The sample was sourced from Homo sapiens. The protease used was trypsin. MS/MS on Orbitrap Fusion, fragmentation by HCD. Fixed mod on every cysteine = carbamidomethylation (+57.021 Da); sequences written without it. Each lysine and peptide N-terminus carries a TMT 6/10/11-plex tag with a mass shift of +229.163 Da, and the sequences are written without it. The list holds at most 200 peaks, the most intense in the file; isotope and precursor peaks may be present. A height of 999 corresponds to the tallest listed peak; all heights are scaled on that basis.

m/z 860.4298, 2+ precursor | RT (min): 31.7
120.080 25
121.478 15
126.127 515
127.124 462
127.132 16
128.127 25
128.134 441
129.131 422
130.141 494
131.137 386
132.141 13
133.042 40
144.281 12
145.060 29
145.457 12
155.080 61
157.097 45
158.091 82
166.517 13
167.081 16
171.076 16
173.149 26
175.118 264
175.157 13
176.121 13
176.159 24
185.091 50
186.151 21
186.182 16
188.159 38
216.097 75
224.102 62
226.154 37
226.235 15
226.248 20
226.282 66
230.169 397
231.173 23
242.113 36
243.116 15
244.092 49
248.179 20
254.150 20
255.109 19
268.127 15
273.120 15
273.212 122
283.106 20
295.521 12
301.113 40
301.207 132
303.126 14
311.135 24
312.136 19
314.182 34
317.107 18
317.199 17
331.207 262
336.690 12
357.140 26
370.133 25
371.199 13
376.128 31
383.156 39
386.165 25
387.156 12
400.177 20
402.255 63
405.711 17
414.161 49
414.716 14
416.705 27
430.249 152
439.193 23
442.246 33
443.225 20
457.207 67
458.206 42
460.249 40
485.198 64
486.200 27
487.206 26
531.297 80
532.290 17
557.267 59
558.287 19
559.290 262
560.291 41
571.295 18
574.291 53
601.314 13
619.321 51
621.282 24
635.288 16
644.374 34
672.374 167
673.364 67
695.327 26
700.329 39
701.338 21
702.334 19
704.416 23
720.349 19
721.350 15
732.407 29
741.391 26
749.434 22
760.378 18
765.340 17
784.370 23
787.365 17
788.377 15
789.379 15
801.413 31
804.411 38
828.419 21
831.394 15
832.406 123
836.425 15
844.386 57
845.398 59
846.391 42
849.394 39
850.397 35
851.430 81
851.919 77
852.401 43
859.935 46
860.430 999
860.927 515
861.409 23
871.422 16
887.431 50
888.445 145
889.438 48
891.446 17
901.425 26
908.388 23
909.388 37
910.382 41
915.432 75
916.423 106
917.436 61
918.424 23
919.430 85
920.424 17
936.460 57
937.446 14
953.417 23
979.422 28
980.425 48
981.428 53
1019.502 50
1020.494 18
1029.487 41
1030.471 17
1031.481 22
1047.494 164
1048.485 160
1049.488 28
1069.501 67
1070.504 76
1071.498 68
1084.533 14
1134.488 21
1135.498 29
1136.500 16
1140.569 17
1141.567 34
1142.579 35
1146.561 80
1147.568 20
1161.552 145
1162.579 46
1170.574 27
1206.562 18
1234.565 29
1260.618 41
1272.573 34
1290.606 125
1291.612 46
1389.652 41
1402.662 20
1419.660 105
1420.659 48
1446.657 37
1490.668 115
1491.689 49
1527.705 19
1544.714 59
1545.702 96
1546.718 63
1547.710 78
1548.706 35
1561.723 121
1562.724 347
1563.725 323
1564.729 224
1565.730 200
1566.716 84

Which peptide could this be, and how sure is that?
AEELCSQVNEGVR
Match confidence: 0.99

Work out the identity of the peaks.
126.127 → tag reporter
127.124 → tag reporter
127.132 → tag reporter
128.127 → tag reporter
128.134 → tag reporter
129.131 → tag reporter
130.141 → tag reporter
131.137 → tag reporter
132.141 → tag reporter+i
133.042 → C(cam) immonium
157.097 → internal GV
158.091 → y(1)-NH3
175.118 → y(1)
176.121 → y(1)+i
216.097 → internal SQ
230.169 → tag ion
231.173 → tag ion+i
244.092 → internal NE
273.212 → a(1)
301.113 → internal NEG
301.207 → b(1)
314.182 → y(3)-NH3
331.207 → y(3)
376.128 → internal CSQ
402.255 → a(2)
430.249 → b(2)
442.246 → y(4)-H2O
443.225 → y(4)-NH3
460.249 → y(4)
531.297 → a(3)
557.267 → y(5)-NH3
559.290 → b(3)
560.291 → b(3)+i
574.291 → y(5)
672.374 → b(4)
673.364 → y(6)
801.413 → y(7)
804.411 → a(5)
832.406 → b(5)
851.430 → parent-H2O^2
851.919 → parent-NH3^2
860.430 → parent^2
860.927 → parent^2+i
871.422 → y(8)-NH3
888.445 → y(8)
891.446 → a(6)
901.425 → b(6)-H2O
919.430 → b(6)
1019.502 → a(7)
1029.487 → b(7)-H2O
1030.471 → b(7)-NH3
1031.481 → b(7)-NH3+i
1047.494 → b(7)
1146.561 → b(8)
1147.568 → b(8)+i
1161.552 → y(10)
1260.618 → b(9)
1272.573 → y(11)-H2O
1290.606 → y(11)
1291.612 → y(11)+i
1389.652 → b(10)
1419.660 → y(12)
1420.659 → y(12)+i
1446.657 → b(11)
1527.705 → b(12)-H2O

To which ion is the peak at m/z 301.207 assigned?
m/z 301.207 represents b(1), namely the first residue (A), charge 1+.

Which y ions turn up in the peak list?
y1, y3, y4, y5, y6, y7, y8, y10, y11 and y12.

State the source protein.
Intersectin-1 (ITSN1, Q15811), residues 1413 to 1425; it is shared, with other genes numbering 1.